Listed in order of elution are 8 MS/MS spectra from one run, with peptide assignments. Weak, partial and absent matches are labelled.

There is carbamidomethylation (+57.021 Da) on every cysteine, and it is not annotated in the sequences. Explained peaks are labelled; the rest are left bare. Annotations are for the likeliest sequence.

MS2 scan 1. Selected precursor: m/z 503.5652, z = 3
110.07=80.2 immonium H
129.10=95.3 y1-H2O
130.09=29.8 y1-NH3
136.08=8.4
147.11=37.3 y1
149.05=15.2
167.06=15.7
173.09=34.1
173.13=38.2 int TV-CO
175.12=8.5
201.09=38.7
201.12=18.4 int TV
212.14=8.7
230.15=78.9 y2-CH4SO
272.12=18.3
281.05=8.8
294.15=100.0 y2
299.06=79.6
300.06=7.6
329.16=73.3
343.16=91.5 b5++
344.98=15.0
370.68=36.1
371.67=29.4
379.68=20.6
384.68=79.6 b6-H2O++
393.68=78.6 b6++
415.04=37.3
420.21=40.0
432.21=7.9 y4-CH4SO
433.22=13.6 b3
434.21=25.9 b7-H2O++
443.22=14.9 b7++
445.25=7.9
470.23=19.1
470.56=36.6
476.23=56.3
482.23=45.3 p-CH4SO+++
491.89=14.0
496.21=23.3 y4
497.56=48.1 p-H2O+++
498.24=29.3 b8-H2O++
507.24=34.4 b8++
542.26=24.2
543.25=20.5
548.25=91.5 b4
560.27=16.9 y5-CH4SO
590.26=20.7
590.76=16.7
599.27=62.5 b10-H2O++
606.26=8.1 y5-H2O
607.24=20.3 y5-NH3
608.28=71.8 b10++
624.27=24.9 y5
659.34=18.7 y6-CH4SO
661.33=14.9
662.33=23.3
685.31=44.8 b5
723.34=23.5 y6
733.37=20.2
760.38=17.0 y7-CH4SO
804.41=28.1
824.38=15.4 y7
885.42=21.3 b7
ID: RFD(+14.02)DHTVQSDM(+15.99)K
Estimated probability: 45%
Not ruled out: R(+14.02)FDDHTVQSDM(+15.99)K (35%); RFDD(+14.02)HTVQSDM(+15.99)K (5%)

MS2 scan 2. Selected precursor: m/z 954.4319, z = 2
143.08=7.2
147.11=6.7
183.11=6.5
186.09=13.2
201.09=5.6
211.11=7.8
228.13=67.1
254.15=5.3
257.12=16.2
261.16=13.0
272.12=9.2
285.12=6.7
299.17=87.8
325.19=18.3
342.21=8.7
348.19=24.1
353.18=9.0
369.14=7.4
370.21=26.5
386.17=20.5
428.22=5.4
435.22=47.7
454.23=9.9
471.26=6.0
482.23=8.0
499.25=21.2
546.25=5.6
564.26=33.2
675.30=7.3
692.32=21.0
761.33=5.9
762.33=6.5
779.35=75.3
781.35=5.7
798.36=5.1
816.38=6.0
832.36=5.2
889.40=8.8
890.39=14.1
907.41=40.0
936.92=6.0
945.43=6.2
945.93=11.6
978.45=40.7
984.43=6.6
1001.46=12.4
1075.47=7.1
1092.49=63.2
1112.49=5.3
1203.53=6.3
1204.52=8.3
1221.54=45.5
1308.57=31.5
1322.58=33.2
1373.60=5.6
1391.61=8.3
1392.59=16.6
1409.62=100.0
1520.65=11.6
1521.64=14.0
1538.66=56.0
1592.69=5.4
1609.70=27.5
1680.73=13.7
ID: no peptide assigned

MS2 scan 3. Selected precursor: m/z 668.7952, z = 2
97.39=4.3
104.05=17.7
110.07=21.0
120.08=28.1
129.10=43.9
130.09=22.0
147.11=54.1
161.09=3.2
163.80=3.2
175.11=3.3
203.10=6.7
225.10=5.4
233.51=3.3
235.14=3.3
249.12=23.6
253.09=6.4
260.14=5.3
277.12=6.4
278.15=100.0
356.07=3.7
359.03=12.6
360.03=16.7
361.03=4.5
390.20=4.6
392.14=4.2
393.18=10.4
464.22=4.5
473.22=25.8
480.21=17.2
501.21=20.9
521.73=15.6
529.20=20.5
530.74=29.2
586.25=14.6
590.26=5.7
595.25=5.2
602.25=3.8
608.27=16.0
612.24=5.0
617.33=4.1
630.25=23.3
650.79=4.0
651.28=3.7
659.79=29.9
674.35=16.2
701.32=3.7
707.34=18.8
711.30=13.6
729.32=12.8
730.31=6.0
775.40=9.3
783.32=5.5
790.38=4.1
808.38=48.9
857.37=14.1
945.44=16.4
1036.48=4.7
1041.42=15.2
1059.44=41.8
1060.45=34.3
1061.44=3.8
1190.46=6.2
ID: unknown

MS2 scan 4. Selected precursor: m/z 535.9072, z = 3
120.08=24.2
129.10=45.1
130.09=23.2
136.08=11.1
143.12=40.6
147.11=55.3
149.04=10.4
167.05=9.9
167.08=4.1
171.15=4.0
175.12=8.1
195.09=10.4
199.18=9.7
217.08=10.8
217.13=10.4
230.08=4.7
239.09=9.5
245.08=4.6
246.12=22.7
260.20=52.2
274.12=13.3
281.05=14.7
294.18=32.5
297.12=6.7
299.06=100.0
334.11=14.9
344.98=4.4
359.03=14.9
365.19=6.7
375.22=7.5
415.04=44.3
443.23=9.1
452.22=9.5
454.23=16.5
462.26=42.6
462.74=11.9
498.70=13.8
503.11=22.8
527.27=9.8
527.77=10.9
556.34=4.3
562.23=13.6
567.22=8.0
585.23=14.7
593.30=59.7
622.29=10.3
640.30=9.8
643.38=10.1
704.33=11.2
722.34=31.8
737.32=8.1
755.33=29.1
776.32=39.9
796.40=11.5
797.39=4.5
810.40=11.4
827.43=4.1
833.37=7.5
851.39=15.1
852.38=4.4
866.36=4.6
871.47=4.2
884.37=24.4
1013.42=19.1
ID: not identified

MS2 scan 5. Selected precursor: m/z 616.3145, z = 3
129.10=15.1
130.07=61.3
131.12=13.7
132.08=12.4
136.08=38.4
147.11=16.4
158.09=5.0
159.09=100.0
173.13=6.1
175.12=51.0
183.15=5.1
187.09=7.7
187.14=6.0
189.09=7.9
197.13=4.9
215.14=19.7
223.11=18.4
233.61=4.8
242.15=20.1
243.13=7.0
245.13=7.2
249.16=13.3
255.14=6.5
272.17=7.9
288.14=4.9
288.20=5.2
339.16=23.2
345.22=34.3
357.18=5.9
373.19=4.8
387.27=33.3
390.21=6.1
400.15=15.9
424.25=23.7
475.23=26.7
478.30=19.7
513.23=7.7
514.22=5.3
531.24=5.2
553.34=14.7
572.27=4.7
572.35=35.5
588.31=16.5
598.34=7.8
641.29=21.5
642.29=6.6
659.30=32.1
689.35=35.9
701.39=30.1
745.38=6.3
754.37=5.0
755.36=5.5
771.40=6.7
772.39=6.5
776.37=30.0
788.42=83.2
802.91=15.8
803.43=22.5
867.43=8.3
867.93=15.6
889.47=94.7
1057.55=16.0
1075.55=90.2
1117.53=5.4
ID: no reliable match

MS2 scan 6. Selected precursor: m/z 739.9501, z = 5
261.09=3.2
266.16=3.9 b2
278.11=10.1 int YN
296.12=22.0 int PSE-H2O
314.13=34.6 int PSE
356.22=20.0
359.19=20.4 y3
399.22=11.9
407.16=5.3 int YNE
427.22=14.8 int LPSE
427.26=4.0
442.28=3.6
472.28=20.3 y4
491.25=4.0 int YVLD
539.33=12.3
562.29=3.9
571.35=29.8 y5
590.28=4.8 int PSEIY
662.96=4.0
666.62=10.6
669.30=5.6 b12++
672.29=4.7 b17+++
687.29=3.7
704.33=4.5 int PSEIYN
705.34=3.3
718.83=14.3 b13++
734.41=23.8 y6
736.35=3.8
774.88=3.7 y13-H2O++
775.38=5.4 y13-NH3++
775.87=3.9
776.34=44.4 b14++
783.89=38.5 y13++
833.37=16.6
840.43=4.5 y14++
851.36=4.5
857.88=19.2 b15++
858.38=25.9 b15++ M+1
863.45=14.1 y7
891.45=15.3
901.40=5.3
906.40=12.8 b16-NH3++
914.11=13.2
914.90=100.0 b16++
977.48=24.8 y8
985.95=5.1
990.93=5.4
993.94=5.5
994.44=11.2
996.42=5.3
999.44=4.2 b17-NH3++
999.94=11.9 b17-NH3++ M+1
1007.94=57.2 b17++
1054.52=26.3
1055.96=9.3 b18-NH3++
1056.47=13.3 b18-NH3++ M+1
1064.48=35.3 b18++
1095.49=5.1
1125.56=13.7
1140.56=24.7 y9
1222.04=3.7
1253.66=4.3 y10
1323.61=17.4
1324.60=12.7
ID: KHIEMGTSSHNDVDYNWLPSEIYNEYVLDPK with an M+2 precursor
Estimated probability: 99%
Intensity explained: 73%
Cleavages seen: 16 of 30
Order not fixed by the main ion series: K1-H2, I3-D12, P19-E21, D29-K31

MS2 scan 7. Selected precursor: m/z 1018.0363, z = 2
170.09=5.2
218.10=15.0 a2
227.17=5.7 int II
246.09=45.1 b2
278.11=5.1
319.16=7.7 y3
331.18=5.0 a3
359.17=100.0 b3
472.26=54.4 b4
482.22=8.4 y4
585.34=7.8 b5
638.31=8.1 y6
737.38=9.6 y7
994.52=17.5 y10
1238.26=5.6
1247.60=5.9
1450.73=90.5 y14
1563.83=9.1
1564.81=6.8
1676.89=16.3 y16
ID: NMIILPEMVGSIVGVYN(+0.98)GK
Estimated probability: 95%
Intensity explained: 91%
Cleavages seen: 9 of 18
Order not fixed by the main ion series: N1-M2, P6-V9, G10-I12, G14-V15, N17-K19

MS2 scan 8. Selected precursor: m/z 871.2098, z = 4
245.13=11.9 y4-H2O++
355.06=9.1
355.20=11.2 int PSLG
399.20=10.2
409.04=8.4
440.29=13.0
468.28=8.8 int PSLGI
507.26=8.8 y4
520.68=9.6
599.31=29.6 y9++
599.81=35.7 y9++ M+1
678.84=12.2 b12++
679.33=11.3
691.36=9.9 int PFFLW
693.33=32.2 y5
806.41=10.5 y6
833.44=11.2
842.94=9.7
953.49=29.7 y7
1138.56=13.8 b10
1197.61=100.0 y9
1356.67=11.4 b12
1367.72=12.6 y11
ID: FSPHLLDWAAFAIMTLPSLGIPFFLWWSSK with an M+3 precursor
Estimated probability: 90%
Intensity explained: 80%
Cleavages seen: 8 of 29
Order not fixed by the main ion series: F1-A10, F11-A12, I13-L19, G20-I21, P22-F23, W27-K30

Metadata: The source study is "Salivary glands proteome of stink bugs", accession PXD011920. Experimental condition: material: salivary glands (mature females); extract: soluble protein, trypsin digest. Digestion of the proteins employed trypsin. The data come from Q Exactive Plus.